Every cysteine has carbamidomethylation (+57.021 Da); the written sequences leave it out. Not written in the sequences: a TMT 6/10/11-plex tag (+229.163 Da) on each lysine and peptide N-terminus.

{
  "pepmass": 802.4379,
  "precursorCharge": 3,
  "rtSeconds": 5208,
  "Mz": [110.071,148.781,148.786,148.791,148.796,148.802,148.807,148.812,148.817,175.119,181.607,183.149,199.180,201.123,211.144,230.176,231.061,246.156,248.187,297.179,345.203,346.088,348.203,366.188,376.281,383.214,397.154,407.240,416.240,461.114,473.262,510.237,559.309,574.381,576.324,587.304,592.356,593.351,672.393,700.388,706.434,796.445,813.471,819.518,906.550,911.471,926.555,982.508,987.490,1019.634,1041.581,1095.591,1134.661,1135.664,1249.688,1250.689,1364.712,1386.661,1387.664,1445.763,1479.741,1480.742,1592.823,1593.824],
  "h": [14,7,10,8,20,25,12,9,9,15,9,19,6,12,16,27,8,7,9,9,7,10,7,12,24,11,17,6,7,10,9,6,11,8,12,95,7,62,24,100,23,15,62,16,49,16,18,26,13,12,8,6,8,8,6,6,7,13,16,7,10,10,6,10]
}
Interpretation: DAGNIIIDDDDISLLPLHAR - 0.99
Modifications: only the fixed ones
Calculated mass: 2404.2801 Da
Mass error: +4.9 ppm
Intensity explained: 57%
Bonds covered: 14 of 19
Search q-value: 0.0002
Protein's organism: Escherichia coli
Order not fixed by the main ion series: D1-I5, P16-L17
Matched peaks:
ion	m/z
H immonium	110.071
y1	175.119
internal-LP-CO	183.149
internal-IS	201.123
internal-LP	211.144
internal-DD	231.061
y2	246.156
y5 2+	297.179
internal-DDD	346.088
internal-PLH	348.203
y3-NH3	366.188
y3	383.214
internal-DDDD	461.114
y5-NH3	576.324
y5	593.351
b5	700.388
y6	706.434
b6	813.471
y7	819.518
y8	906.550
b7	926.555
y9	1019.634
b8	1041.581
y10	1134.661
y10 isotope	1135.664
y11	1249.688
y11 isotope	1250.689
y12	1364.712
b11	1386.661
b11 isotope	1387.664
y13	1479.741
y13 isotope	1480.742
y14	1592.823
y14 isotope	1593.824

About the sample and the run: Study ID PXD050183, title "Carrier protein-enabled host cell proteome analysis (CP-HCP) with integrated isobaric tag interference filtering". Derived from Escherichia coli. Recorded for this sample: strain: DH5-alpha; material: cell lysate digest; medium: LB broth. Proteolysis was carried out with trypsin. Recorded with HCD fragmentation (instrument: Orbitrap Fusion).